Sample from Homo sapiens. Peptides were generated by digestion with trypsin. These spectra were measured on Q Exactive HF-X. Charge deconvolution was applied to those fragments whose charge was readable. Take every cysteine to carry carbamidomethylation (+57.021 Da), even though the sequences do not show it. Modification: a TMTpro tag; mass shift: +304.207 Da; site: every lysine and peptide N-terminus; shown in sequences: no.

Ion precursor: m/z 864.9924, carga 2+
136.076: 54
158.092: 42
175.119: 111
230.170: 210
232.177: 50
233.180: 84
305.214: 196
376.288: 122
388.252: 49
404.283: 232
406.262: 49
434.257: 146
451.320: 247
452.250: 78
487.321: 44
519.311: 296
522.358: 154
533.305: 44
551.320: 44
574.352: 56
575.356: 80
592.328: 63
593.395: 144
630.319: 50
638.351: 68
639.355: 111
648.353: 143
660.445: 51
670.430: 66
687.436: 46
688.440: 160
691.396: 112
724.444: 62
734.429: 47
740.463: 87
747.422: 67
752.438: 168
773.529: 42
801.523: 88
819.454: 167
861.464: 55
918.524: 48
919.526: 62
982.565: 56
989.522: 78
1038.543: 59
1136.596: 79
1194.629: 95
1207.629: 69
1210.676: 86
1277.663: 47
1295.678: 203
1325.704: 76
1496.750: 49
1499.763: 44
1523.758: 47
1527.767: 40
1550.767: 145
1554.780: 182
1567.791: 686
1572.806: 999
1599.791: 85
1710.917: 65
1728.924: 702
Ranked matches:
* VN[Deamidated]EVNQFAAK (0.99)
Molecular formula: C65[13C]14H127N15[15N]4O23
Calculated mass: 1727.9703 Da
Mass error: -0.0 ppm
Explained intensity: 27%
Bond coverage: 9 of 9
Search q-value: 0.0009
Neutral mass: 1727.970 Da
Order taken from the database: none
What each peak is:
- 451.32: y1 +K
- 522.36: y2 +A
- 593.40: y3 +A
- 740.46: y4 +F
- 982.57: y6 +NQ
- 1210.68: y8 +EV
- 1325.70: y9 +N[Deamidated]
- 404.28: b1 +V
- 519.31: b2 +N[Deamidated]
- 648.35: b3 +E
- 747.42: b4 +V
- 861.46: b5 +N
- 989.52: b6 +Q
- 1136.60: b7 +F
- 1207.63: b8 +A
- 376.29: a1
- 305.21: whole tag